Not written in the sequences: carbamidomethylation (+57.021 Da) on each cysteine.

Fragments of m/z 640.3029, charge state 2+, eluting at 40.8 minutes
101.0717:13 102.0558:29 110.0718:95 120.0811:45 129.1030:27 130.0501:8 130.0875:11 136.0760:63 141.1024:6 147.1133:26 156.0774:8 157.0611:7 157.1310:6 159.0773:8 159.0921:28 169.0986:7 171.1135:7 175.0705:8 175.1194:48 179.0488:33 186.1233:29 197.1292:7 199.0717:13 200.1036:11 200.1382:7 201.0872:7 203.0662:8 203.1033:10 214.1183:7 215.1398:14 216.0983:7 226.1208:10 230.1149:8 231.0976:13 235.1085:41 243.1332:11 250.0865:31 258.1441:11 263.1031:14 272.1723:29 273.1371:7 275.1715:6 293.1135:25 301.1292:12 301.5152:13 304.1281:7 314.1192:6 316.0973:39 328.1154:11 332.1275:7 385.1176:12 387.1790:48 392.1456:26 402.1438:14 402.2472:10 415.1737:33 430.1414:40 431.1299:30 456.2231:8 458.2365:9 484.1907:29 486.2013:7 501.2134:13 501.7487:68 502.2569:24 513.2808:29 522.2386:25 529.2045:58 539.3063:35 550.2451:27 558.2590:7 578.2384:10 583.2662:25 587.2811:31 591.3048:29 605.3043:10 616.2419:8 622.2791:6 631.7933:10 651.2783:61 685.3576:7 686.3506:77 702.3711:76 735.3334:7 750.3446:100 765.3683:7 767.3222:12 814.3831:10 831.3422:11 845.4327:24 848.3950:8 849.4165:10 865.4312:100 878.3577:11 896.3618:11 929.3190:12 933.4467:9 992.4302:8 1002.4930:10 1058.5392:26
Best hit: GGYHYYHNLR (confident)
Monoisotopic mass: 1278.5894 Da
Matched intensity: 30%
Cleavages seen: 6 of 9
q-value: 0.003
Order taken from the database: G1-Y3, N8-L9
Ion assignments: 110.0718 = imm(H), 136.0760 = imm(Y), 175.1194 = y1+, 387.1790 = a4+, 402.2472 = y3+, 415.1737 = b4+, 501.7487 = y7++, 539.3063 = y4+, 550.2451 = a5+, 578.2384 = b5+, 631.7933 = parent-NH3++, 702.3711 = y5+, 865.4312 = y6+, 878.3577 = b7+, 1002.4930 = y7+

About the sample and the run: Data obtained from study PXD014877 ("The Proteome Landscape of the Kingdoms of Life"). Conditions of this sample: organism: Gallus gallus; fraction: high-pH fraction 7. Digest: trypsin. Instrument = Q Exactive; fragmentation = HCD.